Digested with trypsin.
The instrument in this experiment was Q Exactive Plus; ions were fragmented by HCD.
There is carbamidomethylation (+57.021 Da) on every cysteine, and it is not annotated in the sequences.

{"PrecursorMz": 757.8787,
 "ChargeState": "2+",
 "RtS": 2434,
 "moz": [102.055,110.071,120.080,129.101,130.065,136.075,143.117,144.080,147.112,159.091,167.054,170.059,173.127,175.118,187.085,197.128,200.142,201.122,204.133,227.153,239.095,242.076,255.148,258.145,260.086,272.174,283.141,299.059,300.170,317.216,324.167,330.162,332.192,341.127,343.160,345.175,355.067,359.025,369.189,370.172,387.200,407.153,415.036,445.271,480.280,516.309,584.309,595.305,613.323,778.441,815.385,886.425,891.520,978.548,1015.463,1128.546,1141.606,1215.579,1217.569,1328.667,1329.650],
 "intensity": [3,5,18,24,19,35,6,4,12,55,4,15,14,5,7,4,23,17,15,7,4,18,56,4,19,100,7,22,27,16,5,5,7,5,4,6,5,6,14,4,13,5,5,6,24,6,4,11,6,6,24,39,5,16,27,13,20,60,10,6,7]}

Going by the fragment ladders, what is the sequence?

The precursor appears at m/z 757.8787 with charge 2+; its neutral mass is 1513.743 Da.

y series, C-terminal end first, starting from the mass of water plus a proton (19.018):
y1 147.112: +128.094 = K
y2 204.133: +57.021 = G
y3 317.216: +113.083 = L/I
y4 480.280: +163.064 = Y
y5 595.305: +115.025 = D
y7 815.385: +220.080 = a gap that may be G + Y (this step gives no order)
y8 886.425: +71.040 = A
y9 1015.463: +129.038 = E
y10 1128.546: +113.083 = L/I
y11 1215.579: +87.033 = S
y12 1328.667: +113.088 = L/I
What is left from the last y ion to MH+: 186.08 = W

b series read N-terminus first; origin at a proton (1.007):
b2 300.170: +299.163 = a gap that may be L/I + W (this step gives no order)
b3 387.200: +87.030 = S

The steps fix WLSLEA[220.080 Da]DYLGK, where a mass stands for residues that they leave open. L stands for leucine or isoleucine, which have the same mass.

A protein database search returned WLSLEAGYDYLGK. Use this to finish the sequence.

The gap of 220.080 is GY, calculated 220.085.
The peptide's calculated mass is 1513.745 Da.

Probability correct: 0.99
Marked peaks:
272.17,a2
1215.58,y11
159.09,W immonium
886.43,y8
136.08,Y immonium
1015.46,y9
300.17,b2
815.39,y7
129.10,y1-H2O
480.28,y4
201.12,int(LS)
317.22,y3
204.13,y2
369.19,b3-H2O
173.13,int(LS-CO)
387.20,b3
1128.55,y10
147.11,y1
595.31,y5
1328.67,y12
407.15,int(AGYD)
330.16,int(SLE)
102.06,E immonium